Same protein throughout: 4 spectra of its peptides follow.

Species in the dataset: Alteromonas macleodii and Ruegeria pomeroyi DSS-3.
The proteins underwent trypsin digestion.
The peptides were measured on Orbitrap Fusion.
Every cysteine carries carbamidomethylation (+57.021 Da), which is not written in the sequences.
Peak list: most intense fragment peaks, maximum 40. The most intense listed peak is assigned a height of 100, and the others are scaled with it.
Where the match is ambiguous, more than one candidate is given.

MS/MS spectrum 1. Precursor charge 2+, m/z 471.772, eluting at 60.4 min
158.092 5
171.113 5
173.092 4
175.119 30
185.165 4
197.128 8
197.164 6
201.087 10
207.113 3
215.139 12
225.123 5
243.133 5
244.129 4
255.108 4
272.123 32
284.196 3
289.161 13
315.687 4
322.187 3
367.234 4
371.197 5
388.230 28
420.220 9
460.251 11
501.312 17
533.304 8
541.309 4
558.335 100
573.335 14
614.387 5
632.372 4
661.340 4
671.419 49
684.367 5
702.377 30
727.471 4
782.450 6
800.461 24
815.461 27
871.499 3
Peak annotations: 175.119 is y(1); 289.161 is y(2); 388.230 is y(3); 501.312 is y(4); 558.335 is y(5); 671.419 is y(6); 800.461 is y(7); 871.499 is y(8); 272.123 is b(3); 158.092 is y(1)-NH3; 541.309 is y(5)-NH3; 782.450 is y(7)-H2O; 244.129 is a(3); 171.113 is int LG; 173.092 is int AE-CO; 201.087 is int AE; 215.139 is int EL-CO; 225.123 is int EL-H2O; 243.133 is int EL; 284.196 is int LGL
Assignment: AAELGLVNR
Est. probability: 0.99

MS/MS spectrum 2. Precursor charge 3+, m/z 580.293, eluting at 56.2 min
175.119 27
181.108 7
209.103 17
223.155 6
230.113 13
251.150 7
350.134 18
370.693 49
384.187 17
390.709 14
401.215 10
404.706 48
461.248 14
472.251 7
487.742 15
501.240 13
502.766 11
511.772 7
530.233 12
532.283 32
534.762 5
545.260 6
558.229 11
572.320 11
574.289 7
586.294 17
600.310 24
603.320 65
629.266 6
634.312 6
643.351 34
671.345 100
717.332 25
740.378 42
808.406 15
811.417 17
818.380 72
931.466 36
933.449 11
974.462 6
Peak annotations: 175.119 is y(1); 401.215 is y(3); 472.251 is y(4); 586.294 is y(5); 717.332 is y(6); 818.380 is y(7); 931.466 is y(8); 534.762 is y(9)++; 501.240 is b(5); 600.310 is b(6); 671.345 is b(7); 808.406 is b(8); 404.706 is b(8)++; 461.248 is b(9)++; 511.772 is b(10)++; 634.312 is b(12)++; 384.187 is y(3)-NH3; 502.766 is b(10)-H2O++; 643.351 is a(7); 574.289 is precursor-H2O+++; 181.108 is int AH-CO; 209.103 is int AH; 223.155 is int HL-CO; 230.113 is int TGA; 251.150 is int HL
Assignment: RDTGAVAHLTMNAPER
Est. probability: 0.99

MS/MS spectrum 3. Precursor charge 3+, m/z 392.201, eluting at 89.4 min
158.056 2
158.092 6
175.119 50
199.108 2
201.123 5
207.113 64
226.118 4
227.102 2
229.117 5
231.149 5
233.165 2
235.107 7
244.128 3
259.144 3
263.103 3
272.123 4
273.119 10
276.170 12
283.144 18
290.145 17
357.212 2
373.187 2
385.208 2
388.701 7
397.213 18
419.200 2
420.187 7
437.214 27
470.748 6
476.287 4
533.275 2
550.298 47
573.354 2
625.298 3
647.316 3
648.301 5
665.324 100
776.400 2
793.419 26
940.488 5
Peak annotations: 175.119 is y(1); 290.145 is y(2); 437.214 is y(3); 550.298 is y(4); 665.324 is y(5); 793.419 is y(6); 397.213 is y(6)++; 940.488 is y(7); 470.748 is y(7)++; 235.107 is b(2); 625.298 is b(5); 158.092 is y(1)-NH3; 273.119 is y(2)-NH3; 419.200 is y(3)-H2O; 420.187 is y(3)-NH3; 533.275 is y(4)-NH3; 647.316 is y(5)-H2O; 648.301 is y(5)-NH3; 776.400 is y(6)-NH3; 388.701 is y(6)-NH3++; 207.113 is a(2); 201.123 is int DL-CO; 229.117 is int DL; 244.128 is int KD; 263.103 is int FD; 276.170 is int FK; 357.212 is int KDL
Assignment: AYFKDLFDR
Est. probability: 0.99

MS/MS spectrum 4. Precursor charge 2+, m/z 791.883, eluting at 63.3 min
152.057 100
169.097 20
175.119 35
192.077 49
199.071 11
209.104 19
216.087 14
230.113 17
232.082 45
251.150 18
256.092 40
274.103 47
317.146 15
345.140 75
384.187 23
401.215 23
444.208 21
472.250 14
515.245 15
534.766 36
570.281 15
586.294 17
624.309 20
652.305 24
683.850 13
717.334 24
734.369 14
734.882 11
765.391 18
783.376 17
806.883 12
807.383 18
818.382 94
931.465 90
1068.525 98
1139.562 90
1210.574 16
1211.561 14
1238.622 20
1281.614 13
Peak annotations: 175.119 is y(1); 401.215 is y(3); 472.250 is y(4); 586.294 is y(5); 717.334 is y(6); 818.382 is y(7); 931.465 is y(8); 1068.525 is y(9); 534.766 is y(9)++; 1139.562 is y(10); 570.281 is y(10)++; 1238.622 is y(11); 683.850 is y(13)++; 734.369 is y(14)++; 274.103 is b(3); 345.140 is b(4); 444.208 is b(5); 515.245 is b(6); 652.305 is b(7); 765.391 is b(8); 384.187 is y(3)-NH3; 199.071 is b(2)-H2O; 256.092 is b(3)-H2O; 317.146 is a(4); 624.309 is a(7); 783.376 is precursor-NH3++; 169.097 is int AP; 209.104 is int AH; 230.113 is int TGA; 251.150 is int HL
Assignment: DTGAVAHLTMNAPER
Est. probability: 0.99

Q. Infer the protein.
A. Enoyl-CoA hydratase domain-containing protein 3, mitochondrial (SPO1687, Q5LSS9, Ruegeria pomeroyi).

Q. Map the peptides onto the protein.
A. RDTGAVAHLTMNAPER (7-22), DTGAVAHLTMNAPER (8-22), AYFKDLFDR (80-88), AAELGLVNR (175-183).

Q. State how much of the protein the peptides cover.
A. 34 of the 261 residues, or 13%.